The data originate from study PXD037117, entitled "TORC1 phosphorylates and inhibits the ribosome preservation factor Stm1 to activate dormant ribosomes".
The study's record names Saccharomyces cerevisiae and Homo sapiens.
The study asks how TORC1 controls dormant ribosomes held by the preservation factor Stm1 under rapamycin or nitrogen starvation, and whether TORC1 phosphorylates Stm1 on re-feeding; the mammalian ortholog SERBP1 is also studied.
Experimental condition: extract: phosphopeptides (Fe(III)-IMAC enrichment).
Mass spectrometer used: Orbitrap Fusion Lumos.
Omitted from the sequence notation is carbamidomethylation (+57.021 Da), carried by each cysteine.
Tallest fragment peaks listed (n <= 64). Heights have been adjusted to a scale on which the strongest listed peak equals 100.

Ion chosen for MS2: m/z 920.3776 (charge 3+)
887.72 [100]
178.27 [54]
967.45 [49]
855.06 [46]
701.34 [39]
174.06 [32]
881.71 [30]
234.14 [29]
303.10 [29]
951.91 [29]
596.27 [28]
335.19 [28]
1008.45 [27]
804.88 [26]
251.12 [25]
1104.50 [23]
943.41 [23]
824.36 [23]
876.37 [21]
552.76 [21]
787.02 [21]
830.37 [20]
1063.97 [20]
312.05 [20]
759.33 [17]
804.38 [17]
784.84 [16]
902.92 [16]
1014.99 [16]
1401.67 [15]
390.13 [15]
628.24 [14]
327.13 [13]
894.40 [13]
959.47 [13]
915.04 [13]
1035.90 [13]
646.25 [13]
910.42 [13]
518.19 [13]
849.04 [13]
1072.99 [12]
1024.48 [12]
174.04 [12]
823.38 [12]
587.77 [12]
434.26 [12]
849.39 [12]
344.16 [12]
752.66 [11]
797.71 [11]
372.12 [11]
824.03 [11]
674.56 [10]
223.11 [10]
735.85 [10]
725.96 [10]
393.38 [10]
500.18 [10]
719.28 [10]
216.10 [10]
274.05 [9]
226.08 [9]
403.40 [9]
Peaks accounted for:
887.72	p-H3PO4+++
967.45	y10+
701.34	y14++
174.06	b1+
234.14	y2+
303.10	b2+
951.91	y18-H3PO4++
596.27	y12++
335.19	y3+
1008.45	y19-H3PO4++
804.88	y16-H3PO4++ M+1
1104.50	y11+
876.37	b15-H3PO4++
552.76	y11++
759.33	b6+
804.38	y16-H3PO4++
784.84	y15++
1401.67	y14+
390.13	b3+
628.24	b5-H2O+
646.25	b5+
910.42	y9+
518.19	b4+
823.38	y8+
587.77	y12-NH3++
434.26	y4+
344.16	int. SQQ
372.12	b3-H2O+
735.85	y15-H3PO4++
500.18	b4-H2O+
216.10	int. SQ
Call: (ac)-MESQQLS(ph)QHS(ph)PISHGSACASVTSK
Confidence: secure
Modified residues: acetylation on the N-terminus, phosphorylation on S7 and phosphorylation on S10
Elemental formula: C105H173N33O46P2S2
Calculated mass: 2758.1129 Da
Matched intensity: 56%
Cleavages seen: 16 of 23